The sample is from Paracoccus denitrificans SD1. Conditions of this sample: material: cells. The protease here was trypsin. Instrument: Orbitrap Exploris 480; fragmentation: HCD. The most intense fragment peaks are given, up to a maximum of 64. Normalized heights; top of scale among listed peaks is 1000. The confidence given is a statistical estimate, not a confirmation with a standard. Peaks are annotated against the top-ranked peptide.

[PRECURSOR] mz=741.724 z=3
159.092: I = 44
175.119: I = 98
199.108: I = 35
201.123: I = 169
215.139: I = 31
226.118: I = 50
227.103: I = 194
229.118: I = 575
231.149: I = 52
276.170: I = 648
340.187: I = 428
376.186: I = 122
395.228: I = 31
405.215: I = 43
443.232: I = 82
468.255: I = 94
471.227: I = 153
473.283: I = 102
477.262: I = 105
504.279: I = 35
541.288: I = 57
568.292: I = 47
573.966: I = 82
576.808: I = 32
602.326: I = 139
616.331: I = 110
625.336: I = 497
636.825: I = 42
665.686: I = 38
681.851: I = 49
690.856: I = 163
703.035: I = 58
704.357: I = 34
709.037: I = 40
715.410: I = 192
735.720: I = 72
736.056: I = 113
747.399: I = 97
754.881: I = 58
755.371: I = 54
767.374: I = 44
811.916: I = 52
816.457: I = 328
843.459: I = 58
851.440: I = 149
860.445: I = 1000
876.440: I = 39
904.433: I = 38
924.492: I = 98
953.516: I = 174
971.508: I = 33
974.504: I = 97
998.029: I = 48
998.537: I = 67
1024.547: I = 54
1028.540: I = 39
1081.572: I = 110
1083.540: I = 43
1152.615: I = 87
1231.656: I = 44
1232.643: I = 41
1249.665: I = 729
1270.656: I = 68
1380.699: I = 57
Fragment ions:
175.119 y1 +R
473.283 y4 +AQV
602.326 y5 +E
715.410 y6 +I
816.457 y7 +T
953.516 y8 +H
477.262 y8++
1024.547 y9 +A
1081.572 y10 +G
541.288 y10++
1152.615 y11 +A
576.808 y11++
1249.665 y12 +P
625.336 y12++
1380.699 y13 +M
690.856 y13++
747.399 y14++ +L
811.916 y15++ +E
860.445 y16++ +P
924.492 y17++ +K
998.029 y18++ +F
665.686 y18+++
229.118 b2 +VE
376.186 b3 +F
504.279 b4 +K
843.459 b7 +PEL
974.504 b8 +M
1270.656 b12
704.357 b13++ +H
754.881 b14++ +T
468.255 y8-H2O++
568.292 y11-NH3++
1231.656 y12-H2O
1232.643 y12-NH3
616.331 y12-H2O++
681.851 y13-H2O++
851.440 y16-H2O++
201.123 a2
735.720 prec-H2O+++
736.056 prec-NH3+++
199.108 PE-CO internal
215.139 TI internal
226.118 PAG internal
227.103 PE internal
276.170 FK internal
340.187 PEL internal
405.215 EFK internal
471.227 PELM internal
998.537 y18++ 13C
Interpretation: VEFKPELMPAGAHTIEAQVR 99%
Modified residues: none
Elemental formula: C99H159N27O29S
Calculated monoisotopic mass: 2222.1518 Da
Share of listed intensity explained: 92%
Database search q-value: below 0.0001